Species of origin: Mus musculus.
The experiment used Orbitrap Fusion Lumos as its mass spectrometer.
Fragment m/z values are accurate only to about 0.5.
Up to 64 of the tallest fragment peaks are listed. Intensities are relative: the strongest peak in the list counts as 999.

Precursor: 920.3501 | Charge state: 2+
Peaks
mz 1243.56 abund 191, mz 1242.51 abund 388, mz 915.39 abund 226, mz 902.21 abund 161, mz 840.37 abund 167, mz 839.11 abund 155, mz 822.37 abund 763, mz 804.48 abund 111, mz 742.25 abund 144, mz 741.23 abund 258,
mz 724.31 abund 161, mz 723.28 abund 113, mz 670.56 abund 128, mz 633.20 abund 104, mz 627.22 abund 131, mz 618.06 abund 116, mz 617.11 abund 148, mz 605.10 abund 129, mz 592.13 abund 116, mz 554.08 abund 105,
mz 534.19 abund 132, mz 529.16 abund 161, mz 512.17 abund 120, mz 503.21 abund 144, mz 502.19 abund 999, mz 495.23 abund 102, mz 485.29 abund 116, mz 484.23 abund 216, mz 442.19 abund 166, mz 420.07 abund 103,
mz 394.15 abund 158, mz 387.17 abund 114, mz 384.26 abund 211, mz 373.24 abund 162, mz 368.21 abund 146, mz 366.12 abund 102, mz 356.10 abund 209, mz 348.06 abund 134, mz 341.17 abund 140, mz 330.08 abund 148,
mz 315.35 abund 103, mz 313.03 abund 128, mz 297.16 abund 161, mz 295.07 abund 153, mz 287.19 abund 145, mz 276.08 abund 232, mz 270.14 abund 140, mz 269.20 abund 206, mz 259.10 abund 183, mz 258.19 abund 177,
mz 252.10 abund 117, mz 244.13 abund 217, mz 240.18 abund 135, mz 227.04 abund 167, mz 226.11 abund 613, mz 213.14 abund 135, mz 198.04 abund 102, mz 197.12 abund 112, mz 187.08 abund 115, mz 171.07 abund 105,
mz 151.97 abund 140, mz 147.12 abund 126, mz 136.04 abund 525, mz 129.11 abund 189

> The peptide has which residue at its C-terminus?
K (lysine).

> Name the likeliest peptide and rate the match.
GSVAANPDDNS[Phospho]DDPEEK - secure

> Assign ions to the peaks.
y4 502.19; b3-H2O 226.11; y11-H3PO4 1242.51; y2 276.08; y8-H3PO4 915.39; b3 244.13; y4-H2O 484.23; y1-H2O 129.11; y2-NH3 259.10; y2-H2O 258.19; b4-H2O 297.16; y5 617.11; b5-H2O 368.21; a4 287.19; y4 isotope 503.21; y1 147.12; y3-H2O 387.17; b4 315.35

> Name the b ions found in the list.
b3 and b4.

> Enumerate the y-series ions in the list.
y1, y2, y4 and y5.